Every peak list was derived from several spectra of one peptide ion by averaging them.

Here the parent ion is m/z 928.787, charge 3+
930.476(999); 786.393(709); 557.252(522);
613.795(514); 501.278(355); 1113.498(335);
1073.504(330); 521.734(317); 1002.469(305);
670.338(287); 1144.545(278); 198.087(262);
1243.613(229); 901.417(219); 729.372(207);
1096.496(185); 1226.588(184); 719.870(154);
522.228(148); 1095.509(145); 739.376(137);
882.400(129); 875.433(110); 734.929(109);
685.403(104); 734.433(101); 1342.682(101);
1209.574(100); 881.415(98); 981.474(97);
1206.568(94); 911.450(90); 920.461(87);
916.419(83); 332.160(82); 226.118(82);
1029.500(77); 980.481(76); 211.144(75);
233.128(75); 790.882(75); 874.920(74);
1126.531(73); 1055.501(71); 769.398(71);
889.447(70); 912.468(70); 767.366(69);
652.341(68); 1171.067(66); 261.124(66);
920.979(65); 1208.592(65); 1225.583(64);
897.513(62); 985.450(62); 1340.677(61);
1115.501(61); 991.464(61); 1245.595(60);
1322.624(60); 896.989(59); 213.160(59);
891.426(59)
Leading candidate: LPYAYDALEPHFDKQTMEIHHTK
Certainty: about even, 60%
Assigned peaks:
b2 211.144
y14^2+ 874.920
y14^2+ isotope 875.433
b8-H2O 889.447
y15-H2O^2+ 930.476
b17-NH3^2+ 1002.469
b10-H2O 1115.501

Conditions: Species sampled: Escherichia coli. For these spectra the fragmentation method was HCD.